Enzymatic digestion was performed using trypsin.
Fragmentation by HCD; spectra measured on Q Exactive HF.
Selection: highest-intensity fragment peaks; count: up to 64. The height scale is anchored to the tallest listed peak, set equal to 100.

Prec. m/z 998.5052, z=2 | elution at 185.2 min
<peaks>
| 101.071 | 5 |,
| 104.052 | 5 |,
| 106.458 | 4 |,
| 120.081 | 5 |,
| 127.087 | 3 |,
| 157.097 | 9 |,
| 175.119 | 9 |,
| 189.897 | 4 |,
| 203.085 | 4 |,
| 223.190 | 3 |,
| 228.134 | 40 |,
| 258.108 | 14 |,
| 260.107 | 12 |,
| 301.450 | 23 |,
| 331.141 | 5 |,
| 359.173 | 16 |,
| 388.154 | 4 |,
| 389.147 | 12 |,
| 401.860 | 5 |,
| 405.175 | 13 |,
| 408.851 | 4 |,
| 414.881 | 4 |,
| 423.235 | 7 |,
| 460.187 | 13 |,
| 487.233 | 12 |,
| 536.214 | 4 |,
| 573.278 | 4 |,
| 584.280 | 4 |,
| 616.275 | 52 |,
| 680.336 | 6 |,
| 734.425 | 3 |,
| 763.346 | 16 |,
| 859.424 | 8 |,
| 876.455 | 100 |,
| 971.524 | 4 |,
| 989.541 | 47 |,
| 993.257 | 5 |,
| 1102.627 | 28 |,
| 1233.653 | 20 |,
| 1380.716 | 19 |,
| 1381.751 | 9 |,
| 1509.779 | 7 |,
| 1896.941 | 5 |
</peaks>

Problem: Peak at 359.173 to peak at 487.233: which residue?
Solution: Gap: 128.060 | Match: glutamine (Q) | Residue mass: 128.059

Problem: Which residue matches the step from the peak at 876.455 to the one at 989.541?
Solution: The match is leucine or isoleucine (L/I): gap 113.086, residue mass 113.084.

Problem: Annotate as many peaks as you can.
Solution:
- Imm-Q, 101.071
- Imm-M, 104.052
- Imm-F, 120.081
- b1, 157.097
- y1, 175.119
- internal-AM, 203.085
- b2, 228.134
- internal-QE, 258.108
- internal-MQ, 260.107
- internal-AMQ, 331.141
- b3, 359.173
- internal-MQE, 389.147
- internal-QEF, 405.175
- y3, 423.235
- internal-AMQE, 460.187
- b4, 487.233
- internal-MQEF, 536.214
- b5, 616.275
- y6, 680.336
- b6, 763.346
- y8-NH3, 859.424
- y8, 876.455
- y9-H2O, 971.524
- y9, 989.541
- y10, 1102.627
- y13, 1509.779

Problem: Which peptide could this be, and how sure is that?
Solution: [Carbamyl]-LAMQEFMILPVGAETFR - 90%

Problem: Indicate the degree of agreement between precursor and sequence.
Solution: By calculation the m/z is 998.5052, which means an error of 0.0 ppm.